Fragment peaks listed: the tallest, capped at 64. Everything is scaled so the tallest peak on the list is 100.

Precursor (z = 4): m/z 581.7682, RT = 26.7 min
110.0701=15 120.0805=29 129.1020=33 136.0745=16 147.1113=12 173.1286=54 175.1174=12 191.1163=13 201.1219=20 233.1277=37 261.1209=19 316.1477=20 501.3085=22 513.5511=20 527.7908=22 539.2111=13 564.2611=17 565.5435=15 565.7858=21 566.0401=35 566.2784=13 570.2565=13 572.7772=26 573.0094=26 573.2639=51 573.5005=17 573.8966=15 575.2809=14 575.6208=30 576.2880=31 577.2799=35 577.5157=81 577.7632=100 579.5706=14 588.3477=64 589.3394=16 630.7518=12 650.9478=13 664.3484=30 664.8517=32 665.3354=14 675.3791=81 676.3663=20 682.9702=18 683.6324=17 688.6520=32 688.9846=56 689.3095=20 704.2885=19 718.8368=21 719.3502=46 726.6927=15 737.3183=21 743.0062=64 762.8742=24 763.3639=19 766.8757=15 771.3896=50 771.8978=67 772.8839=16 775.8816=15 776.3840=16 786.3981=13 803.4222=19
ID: PYIC(cam)HEC(cam)GKDFNQSSNLVR - confident
Mods: carbamidomethylation on C4 and carbamidomethylation on C7
Molecular formula: C98H150N30O32S2
Theoretical neutral mass: 2323.0474 Da
Mass error: -1.6 ppm
Bond coverage: 11 of 18
Precursor neutral mass: 2323.044 Da
Ion assignments:
110.0701=15[imm. H] 120.0805=29[imm. F] 129.1020=33[none] 136.0745=16[imm. Y] 147.1113=12[none] 173.1286=54[none] 175.1174=12[y1] 191.1163=13[none] 201.1219=20[none] 233.1277=37[a2] 261.1209=19[b2] 316.1477=20[none] 501.3085=22[y4] 513.5511=20[none] 527.7908=22[none] 539.2111=13[none] 564.2611=17[none] 565.5435=15[none] 565.7858=21[none] 566.0401=35[none] 566.2784=13[none] 570.2565=13[none] 572.7772=26[none] 573.0094=26[none] 573.2639=51[none] 573.5005=17[none] 573.8966=15[none] 575.2809=14[none] 575.6208=30[none] 576.2880=31[none] 577.2799=35[none] 577.5157=81[precursor-NH3++++] 577.7632=100[precursor-NH3++++ iso1] 579.5706=14[b14+++] 588.3477=64[y5] 589.3394=16[none] 630.7518=12[b10++] 650.9478=13[y16+++] 664.3484=30[none] 664.8517=32[none] 665.3354=14[none] 675.3791=81[y6] 676.3663=20[none] 682.9702=18[none] 683.6324=17[none] 688.6520=32[y17+++] 688.9846=56[y17+++ iso1] 689.3095=20[none] 704.2885=19[b11++] 718.8368=21[none] 719.3502=46[none] 726.6927=15[none] 737.3183=21[none] 743.0062=64[y18+++] 762.8742=24[y13++] 763.3639=19[none] 766.8757=15[none] 771.3896=50[none] 771.8978=67[none] 772.8839=16[none] 775.8816=15[none] 776.3840=16[none] 786.3981=13[y7-NH3] 803.4222=19[y7]

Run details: Sample conditions: run type: standard. The fragments were produced by HCD. Origin: chemical peptide synthesis.